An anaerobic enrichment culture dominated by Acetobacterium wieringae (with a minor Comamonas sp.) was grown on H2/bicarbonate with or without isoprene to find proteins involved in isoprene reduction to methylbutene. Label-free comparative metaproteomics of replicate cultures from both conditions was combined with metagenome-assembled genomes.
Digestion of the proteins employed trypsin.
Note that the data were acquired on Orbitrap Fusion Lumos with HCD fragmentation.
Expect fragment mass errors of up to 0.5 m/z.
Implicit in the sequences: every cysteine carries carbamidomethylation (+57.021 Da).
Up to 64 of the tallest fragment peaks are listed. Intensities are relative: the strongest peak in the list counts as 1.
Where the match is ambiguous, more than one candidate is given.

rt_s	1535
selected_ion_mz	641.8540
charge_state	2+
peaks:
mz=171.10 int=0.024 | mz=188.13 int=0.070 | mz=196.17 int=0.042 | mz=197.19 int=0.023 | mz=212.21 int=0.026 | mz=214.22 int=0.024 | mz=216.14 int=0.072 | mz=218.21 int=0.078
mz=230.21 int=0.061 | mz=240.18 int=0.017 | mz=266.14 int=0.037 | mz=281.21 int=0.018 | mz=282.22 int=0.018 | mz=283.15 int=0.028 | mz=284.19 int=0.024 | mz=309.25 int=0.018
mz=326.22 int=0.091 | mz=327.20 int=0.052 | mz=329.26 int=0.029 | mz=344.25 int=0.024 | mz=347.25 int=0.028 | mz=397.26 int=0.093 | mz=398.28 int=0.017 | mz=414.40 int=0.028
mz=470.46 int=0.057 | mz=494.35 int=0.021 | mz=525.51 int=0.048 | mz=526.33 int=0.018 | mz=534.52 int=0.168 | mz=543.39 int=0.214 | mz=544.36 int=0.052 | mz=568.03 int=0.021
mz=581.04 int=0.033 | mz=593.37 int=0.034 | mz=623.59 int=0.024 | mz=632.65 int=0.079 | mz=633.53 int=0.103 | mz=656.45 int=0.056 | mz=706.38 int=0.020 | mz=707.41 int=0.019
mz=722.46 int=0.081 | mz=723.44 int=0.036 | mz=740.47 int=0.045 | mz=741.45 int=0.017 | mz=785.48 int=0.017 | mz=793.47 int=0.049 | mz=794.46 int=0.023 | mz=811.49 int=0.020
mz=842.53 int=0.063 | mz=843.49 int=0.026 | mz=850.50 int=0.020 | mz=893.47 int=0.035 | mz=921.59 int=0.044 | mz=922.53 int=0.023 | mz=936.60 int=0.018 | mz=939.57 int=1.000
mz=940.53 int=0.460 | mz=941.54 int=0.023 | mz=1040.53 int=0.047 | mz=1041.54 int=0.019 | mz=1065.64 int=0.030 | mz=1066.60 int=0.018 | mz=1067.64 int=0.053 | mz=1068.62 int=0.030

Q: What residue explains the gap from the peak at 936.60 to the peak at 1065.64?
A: The observed gap, 129.04, agrees with the residue mass of glutamate (E), 129.04.

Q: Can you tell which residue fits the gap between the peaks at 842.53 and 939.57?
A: The separation is 97.04, consistent with proline (P) at residue mass 97.05.

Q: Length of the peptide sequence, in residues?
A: Length: 12 residues.

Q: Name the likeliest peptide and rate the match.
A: NTKPGELPVEAK
P(correct): 99%
Other contenders: nothing close

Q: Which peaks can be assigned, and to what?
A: 218.21 (y2) | 347.25 (y3) | 543.39 (y5) | 656.45 (y6) | 842.53 (y8) | 939.57 (y9) | 1067.64 (y10) | 534.52 (y10^2) | 216.14 (b2) | 344.25 (b3) | 740.47 (b7) | 936.60 (b9) | 1065.64 (b10) | 329.26 (y3-H2O) | 921.59 (y9-H2O) | 326.22 (b3-H2O) | 722.46 (b7-H2O) | 188.13 (a2) | 544.36 (y5 isotope) | 741.45 (b7 isotope) | 843.49 (y8 isotope) | 940.53 (y9 isotope) | 1066.60 (b10 isotope) | 1068.62 (y10 isotope)

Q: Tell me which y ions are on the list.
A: y2, y3, y5, y6, y8, y9 and y10.

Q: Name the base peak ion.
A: m/z 939.57 = y9; the last 9 residues (PGELPVEAK), charge 1+.

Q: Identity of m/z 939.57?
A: You are looking at y9 at m/z 939.57, which corresponds to the last 9 residues (PGELPVEAK), charge 1+.

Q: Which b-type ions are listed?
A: b2, b3, b7, b9 and b10.